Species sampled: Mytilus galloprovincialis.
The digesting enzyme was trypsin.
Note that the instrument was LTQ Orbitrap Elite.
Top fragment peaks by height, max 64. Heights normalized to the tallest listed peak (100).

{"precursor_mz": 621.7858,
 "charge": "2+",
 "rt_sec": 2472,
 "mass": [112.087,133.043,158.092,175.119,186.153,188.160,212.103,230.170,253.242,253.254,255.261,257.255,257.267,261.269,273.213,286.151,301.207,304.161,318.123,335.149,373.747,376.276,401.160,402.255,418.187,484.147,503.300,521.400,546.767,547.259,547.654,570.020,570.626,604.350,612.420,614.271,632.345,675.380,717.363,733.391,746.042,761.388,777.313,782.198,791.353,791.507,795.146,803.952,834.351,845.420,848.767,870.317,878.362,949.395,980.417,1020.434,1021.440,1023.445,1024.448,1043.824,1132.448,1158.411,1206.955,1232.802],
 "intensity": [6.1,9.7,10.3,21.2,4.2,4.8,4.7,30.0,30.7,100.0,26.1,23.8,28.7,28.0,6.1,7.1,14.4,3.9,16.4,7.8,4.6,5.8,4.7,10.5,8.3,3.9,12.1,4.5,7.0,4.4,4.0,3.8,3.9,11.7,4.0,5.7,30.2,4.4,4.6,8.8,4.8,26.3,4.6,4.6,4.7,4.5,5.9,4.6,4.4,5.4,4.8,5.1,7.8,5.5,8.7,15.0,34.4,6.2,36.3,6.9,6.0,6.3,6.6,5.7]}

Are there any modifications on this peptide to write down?
Yes. Modification list: a TMT 6/10/11-plex tag on the N-terminus, oxidation on M6 and carbamidomethylation on C7.

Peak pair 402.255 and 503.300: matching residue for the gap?
Gap of 101.045 observed, consistent with residue mass 101.048 for threonine (T).

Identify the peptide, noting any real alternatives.
[+229.1629]-ATTEEM[+15.9949]C[+57.0215]R
Posterior probability: 0.99

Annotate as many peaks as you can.
ion	m/z
y1	175.119
y2	335.149
b1	301.207
b2	402.255
b3	503.300
b4	632.345
b5	761.388
y1-NH3	158.092
y2-NH3	318.123
y3-CH4SO	418.187
y7-CH4SO	878.362
a1	273.213
a4	604.350
a5	733.391
R-NH3 immonium	112.087
C(cam) immonium	133.043
cleaved tag	230.170